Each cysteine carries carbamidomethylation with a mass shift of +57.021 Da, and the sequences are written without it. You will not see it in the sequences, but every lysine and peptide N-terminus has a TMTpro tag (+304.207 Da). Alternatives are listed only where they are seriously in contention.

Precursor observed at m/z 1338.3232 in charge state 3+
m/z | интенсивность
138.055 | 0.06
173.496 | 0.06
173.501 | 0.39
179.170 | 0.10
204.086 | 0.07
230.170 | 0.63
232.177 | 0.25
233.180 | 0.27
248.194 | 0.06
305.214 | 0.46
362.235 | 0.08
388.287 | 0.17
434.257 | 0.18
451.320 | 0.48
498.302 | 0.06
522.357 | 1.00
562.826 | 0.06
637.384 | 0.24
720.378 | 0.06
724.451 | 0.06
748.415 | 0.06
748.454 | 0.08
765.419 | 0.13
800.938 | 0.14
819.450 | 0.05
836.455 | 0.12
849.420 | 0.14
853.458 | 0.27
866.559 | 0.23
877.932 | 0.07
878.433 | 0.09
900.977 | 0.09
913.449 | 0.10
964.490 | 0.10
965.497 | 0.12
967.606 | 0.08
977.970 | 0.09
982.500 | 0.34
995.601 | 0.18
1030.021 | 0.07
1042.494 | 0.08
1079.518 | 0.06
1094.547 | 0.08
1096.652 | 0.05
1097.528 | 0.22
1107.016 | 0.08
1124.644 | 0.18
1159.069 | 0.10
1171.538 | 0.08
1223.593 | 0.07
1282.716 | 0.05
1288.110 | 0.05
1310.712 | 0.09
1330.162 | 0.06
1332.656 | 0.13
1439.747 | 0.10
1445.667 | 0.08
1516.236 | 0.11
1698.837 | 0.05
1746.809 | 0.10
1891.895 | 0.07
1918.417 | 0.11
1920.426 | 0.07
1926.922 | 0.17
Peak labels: [(522.357, "y2"), (451.320, "y1"), (305.214, "cleaved tag"), (982.500, "y6"), (853.458, "y5"), (637.384, "y3"), (866.559, "b2"), (1097.528, "y7"), (995.601, "b3"), (1124.644, "b4"), (434.257, "b1"), (849.420, "b9^2"), (800.938, "y9^2"), (765.419, "y8^2"), (1332.656, "precursor-17^3"), (836.455, "y10^2"), (965.497, "y12^2"), (1516.236, "b19^2"), (913.449, "b11^2"), (964.490, "y6-18"), (1439.747, "b7"), (900.977, "y11^2"), (878.433, "b10^2 isotope"), (977.970, "b12^2"), (1310.712, "b6"), (1107.016, "b14^2"), (967.606, "a3"), (1094.547, "y14^2"), (1042.494, "b13^2"), (1171.538, "b15^2"), (1030.021, "y13^2"), (877.932, "b10^2"), (720.378, "b7^2"), (562.826, "b4^2"), (748.415, "y4-18"), (1079.518, "y7-18"), (498.302, "b3^2"), (1282.716, "a6"), (1096.652, "a4")]
Best candidate: EKEEGEEEEGAEEEEAAKDESEDAK (confidence 0.99)
Molecular formula: C142[13C]28H270N32[15N]8O69
Calculated mass: 4011.9550 Da
Precursor error: -1.8 ppm
Backbone bonds with an ion: 21 of 24
Protein match: Neurofilament light polypeptide (Nefl, P19527)
Measured neutral mass: 4011.948 Da
Residues the ladder does not order: G5-E6, S21-E22

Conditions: Sample organism: Rattus norvegicus. Sample conditions: material: whole brain. Digestion enzyme: trypsin. Measured on Orbitrap Fusion (HCD).